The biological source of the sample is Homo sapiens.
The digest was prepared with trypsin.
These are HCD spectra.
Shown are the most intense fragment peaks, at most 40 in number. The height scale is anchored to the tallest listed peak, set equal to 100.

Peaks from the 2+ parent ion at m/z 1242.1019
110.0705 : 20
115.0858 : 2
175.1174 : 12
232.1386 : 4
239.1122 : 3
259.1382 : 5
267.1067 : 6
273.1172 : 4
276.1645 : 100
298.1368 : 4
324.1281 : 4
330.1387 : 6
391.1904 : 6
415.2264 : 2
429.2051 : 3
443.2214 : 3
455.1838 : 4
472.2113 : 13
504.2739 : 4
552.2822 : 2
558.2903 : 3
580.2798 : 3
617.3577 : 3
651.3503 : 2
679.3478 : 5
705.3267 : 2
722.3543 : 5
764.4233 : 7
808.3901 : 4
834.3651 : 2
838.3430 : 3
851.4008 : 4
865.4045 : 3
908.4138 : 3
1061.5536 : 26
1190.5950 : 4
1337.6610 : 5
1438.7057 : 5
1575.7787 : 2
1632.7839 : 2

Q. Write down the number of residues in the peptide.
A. The peptide has 22 residues.

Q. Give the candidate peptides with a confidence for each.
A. [Carbamyl]-VSGQGLHEGHTFEPAEFIIDTR
Probability: 0.99

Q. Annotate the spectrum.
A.
110.0705  immonium H
115.0858  a1
175.1174  y1
239.1122  HT internal
259.1382  a3
267.1067  HE internal
273.1172  SGQ internal
276.1645  y2
298.1368  EPA internal
324.1281  HEG internal
330.1387  SGQG internal
391.1904  y3
455.1838  b5-NH3
472.2113  b5
504.2739  y4
558.2903  PAEFI internal
617.3577  y5
705.3267  b7-NH3
722.3543  b7
764.4233  y6
808.3901  y14-NH3^2
834.3651  b8-NH3
851.4008  b8
908.4138  b9
1061.5536  y9
1190.5950  y10
1337.6610  y11
1438.7057  y12
1575.7787  y13
1632.7839  y14

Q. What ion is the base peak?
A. The peak at m/z 276.1645 belongs to y2, i.e. the last 2 residues (TR), charge 1+.